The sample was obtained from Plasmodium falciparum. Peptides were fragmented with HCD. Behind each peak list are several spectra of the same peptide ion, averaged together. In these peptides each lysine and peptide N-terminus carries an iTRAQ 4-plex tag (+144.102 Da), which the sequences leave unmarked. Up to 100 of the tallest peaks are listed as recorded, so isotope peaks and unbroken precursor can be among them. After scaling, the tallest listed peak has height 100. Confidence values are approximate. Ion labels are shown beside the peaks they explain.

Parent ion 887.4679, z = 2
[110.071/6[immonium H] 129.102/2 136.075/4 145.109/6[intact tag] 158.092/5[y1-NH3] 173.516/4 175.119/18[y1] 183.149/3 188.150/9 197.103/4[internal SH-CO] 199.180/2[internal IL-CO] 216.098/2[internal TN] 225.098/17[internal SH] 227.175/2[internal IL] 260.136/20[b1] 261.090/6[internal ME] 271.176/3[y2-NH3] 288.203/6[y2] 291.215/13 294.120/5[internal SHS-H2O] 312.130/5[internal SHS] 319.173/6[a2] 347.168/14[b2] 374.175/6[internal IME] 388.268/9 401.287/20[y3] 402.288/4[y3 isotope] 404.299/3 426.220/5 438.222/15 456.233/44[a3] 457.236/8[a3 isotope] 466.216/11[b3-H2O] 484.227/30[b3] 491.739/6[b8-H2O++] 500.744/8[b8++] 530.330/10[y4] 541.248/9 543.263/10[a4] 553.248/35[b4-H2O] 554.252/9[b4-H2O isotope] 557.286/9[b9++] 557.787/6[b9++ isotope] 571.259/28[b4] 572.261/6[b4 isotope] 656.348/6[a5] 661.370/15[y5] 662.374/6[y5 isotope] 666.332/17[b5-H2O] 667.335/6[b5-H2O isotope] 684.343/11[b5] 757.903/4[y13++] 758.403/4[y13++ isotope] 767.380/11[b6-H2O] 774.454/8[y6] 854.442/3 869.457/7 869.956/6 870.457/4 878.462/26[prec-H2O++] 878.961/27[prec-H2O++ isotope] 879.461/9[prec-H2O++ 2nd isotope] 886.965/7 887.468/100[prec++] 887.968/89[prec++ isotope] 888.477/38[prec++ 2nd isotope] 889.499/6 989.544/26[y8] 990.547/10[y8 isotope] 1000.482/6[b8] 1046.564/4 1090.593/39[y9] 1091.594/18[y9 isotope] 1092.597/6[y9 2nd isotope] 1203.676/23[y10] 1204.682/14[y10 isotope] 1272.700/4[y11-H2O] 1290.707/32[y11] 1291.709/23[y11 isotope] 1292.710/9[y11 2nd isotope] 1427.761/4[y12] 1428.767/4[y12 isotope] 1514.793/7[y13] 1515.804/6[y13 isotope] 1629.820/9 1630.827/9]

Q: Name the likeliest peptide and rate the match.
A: DSHSLTTNIMEILR - 0.99